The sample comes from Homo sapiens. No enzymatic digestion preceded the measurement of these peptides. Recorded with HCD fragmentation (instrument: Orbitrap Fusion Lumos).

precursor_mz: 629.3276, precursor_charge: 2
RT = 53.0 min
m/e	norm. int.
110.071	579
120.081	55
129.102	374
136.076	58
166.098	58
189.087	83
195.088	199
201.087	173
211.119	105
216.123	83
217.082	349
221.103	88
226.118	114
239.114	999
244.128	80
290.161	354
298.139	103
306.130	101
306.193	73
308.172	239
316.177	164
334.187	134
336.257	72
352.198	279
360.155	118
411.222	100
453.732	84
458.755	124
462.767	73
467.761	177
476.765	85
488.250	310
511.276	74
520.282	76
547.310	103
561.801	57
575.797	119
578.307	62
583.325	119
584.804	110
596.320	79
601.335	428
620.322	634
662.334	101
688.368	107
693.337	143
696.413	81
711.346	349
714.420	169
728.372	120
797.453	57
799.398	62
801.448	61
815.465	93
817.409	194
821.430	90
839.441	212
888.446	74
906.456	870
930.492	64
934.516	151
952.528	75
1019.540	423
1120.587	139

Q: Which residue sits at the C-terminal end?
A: Alanine (A).

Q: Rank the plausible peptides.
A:
1. HTLPFDKISEA, confident

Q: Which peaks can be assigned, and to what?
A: {"imm H": 110.071, "imm F": 120.081, "internal-SE-28": 189.087, "y2-18": 201.087, "a2": 211.119, "internal-SE": 217.082, "b2-18": 221.103, "b2": 239.114, "internal-DK": 244.128, "y3": 306.130, "b3-18": 334.187, "b3": 352.198, "internal-PFD": 360.155, "b7-18^2": 411.222, "y8^2": 453.732, "b8-18^2": 467.761, "b8^2": 476.765, "internal-PFDK": 488.250, "b9-18^2": 511.276, "b9^2": 520.282, "y5": 547.310, "b10-18^2": 575.797, "b5-18": 578.307, "b10^2": 584.804, "b5": 596.320, "internal-PFDKI": 601.335, "precursor-18^2": 620.322, "y6": 662.334, "internal-PFDKIS": 688.368, "b6-18": 693.337, "b6": 711.346, "b7-18": 821.430, "b7": 839.441, "y8-18": 888.446, "y8": 906.456, "b8-18": 934.516, "b8": 952.528, "y9": 1019.540, "y10": 1120.587}

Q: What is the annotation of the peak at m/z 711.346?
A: That's b6 at m/z 711.346, in other words the first 6 residues (HTLPFD), charge 1+.

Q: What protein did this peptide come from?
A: All-trans-retinol dehydrogenase [NAD(+)] ADH4 (ADH4, P08319), residues 354 to 364.

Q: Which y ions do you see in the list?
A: y3, y5, y6, y8, y9 and y10.

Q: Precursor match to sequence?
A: The calculated value is m/z 629.3273, and the resulting error is +0.4 ppm.